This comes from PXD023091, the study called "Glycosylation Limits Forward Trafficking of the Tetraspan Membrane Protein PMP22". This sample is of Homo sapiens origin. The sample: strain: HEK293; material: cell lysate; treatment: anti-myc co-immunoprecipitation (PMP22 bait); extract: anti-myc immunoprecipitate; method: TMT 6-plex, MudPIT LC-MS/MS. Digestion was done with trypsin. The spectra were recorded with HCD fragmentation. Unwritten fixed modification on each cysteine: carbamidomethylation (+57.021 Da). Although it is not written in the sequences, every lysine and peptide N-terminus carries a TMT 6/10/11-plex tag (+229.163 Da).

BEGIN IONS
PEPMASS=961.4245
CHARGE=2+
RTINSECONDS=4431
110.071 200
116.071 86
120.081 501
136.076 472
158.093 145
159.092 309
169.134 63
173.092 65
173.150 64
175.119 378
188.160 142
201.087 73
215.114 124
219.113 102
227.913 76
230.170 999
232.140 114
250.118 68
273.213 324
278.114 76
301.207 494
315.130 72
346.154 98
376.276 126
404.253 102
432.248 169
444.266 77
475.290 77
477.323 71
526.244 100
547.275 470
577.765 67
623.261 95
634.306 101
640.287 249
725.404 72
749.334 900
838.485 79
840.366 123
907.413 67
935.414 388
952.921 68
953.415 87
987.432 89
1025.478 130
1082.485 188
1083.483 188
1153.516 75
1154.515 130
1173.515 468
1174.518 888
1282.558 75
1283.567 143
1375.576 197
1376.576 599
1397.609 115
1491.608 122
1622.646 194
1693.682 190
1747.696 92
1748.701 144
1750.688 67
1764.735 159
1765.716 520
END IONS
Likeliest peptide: AMDSDWFAENYMGR, probability 99%
PTMs: only the fixed ones; Elemental formula: C81[13C]4H121N20[15N]O26S2; Calculated monoisotopic mass: 1920.8338 Da; Precursor error: +0.4 ppm; From protein: Trifunctional enzyme subunit beta, mitochondrial (HADHB, P55084); Residues: 392-405; Precursor neutral mass: 1920.834 Da; Order not fixed by the main ion series: Y11-M12
Fragment matches: 120.081 = imm F, 136.076 = imm Y, 158.093 = y1-NH3, 159.092 = imm W, 173.092 = internal AE-CO, 175.119 = y1, 201.087 = internal AE, 215.114 = y2-NH3, 219.113 = internal FA, 230.170 = tag ion, 232.140 = y2, 250.118 = internal NY-CO, 273.213 = a1, 278.114 = internal NY, 301.207 = b1, 315.130 = internal AEN, 346.154 = y3-NH3, 404.253 = a2, 432.248 = b2, 526.244 = y4, 547.275 = b3, 623.261 = y5-NH3, 634.306 = b4, 640.287 = y5, 749.334 = b5, 840.366 = y7, 907.413 = a6, 935.414 = b6, 987.432 = y8, 1082.485 = b7, 1083.483 = b7 M+1, 1153.516 = b8, 1173.515 = y9, 1282.558 = b9, 1375.576 = y11